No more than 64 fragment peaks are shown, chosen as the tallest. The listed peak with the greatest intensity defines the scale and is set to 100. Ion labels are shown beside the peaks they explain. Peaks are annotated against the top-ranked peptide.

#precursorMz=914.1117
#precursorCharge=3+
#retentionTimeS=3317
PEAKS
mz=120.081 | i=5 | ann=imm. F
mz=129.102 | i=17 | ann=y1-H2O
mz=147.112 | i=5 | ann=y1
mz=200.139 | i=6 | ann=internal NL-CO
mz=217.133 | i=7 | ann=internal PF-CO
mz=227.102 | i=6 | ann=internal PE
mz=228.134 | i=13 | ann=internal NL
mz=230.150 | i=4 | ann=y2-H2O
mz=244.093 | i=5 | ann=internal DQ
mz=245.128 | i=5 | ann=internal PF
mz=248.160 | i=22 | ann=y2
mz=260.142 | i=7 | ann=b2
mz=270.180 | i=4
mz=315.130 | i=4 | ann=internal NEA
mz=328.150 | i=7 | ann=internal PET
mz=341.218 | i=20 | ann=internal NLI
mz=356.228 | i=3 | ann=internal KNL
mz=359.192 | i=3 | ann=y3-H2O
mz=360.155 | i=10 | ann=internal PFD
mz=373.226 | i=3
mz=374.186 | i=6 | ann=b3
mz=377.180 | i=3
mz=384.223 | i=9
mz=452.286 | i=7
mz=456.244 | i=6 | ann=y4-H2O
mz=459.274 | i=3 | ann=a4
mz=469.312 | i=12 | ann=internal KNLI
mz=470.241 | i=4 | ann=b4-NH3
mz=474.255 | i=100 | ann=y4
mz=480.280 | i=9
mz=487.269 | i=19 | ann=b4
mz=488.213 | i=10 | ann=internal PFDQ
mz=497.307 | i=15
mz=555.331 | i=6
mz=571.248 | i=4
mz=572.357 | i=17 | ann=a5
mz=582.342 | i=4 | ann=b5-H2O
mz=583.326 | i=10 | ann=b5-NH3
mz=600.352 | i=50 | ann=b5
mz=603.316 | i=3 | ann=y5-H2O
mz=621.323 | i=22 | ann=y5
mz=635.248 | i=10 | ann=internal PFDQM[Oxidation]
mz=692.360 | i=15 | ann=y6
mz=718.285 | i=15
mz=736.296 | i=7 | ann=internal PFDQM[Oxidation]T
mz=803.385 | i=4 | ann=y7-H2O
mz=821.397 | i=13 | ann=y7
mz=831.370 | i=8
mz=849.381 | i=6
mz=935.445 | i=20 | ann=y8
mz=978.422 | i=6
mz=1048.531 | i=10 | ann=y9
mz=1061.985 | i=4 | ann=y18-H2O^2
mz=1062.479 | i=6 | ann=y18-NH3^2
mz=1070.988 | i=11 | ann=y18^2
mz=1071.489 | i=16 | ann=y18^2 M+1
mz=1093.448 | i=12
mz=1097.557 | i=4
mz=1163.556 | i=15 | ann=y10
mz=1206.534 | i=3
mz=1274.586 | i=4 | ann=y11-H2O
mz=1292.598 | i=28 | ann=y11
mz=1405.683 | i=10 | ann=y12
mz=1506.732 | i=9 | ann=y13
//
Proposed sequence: MKNLIPFDQM[Oxidation]TIEDLNEAFPETK 0.99
Precursor error: -0.1 ppm
Cleavages seen: 16 of 22
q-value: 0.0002
From protein: ATP synthase peripheral stalk subunit d, mitochondrial (ATP5PD, O75947)
Protein positions: 122-144
Organism: Homo sapiens
Neutral mass: 2739.313 Da

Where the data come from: The sample material stems from Homo sapiens. Sample conditions: material: right atrium biopsy; clinical group: mitral valve regurgitation; fraction: 2. Proteolytic enzyme: trypsin. Spectra were acquired by HCD fragmentation; the instrument was Q Exactive.